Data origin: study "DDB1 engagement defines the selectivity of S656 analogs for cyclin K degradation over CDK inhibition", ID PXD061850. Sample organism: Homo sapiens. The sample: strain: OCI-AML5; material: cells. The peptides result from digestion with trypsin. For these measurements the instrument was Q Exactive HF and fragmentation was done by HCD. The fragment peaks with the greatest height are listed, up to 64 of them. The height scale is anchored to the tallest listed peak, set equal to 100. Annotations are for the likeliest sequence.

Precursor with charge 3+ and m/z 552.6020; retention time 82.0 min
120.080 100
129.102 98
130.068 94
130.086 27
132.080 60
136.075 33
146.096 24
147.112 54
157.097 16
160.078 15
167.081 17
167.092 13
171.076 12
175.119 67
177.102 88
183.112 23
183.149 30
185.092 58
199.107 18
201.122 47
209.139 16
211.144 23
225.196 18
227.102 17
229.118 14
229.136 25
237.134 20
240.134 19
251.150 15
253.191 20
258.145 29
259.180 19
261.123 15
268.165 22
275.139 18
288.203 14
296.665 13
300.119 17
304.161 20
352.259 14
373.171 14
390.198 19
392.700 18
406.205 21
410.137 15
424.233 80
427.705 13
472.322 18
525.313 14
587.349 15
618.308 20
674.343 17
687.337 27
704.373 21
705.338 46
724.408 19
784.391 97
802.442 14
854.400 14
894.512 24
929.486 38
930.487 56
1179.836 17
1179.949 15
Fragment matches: Imm-F 120.080, y1-18 129.102, y2-17^2 130.068, b3 424.233, y1 147.112, y6 705.338, y2-18 258.145, y1-17 130.086, y5 618.308, a2 259.180, y3 390.198, int. DPS 300.119, y3-17 373.171, b7 854.400, b5-18^2 296.665, b7^2 427.705
ID: (+26.02)-LFHVSEDPSDLNEK
Chance of being right: 0.40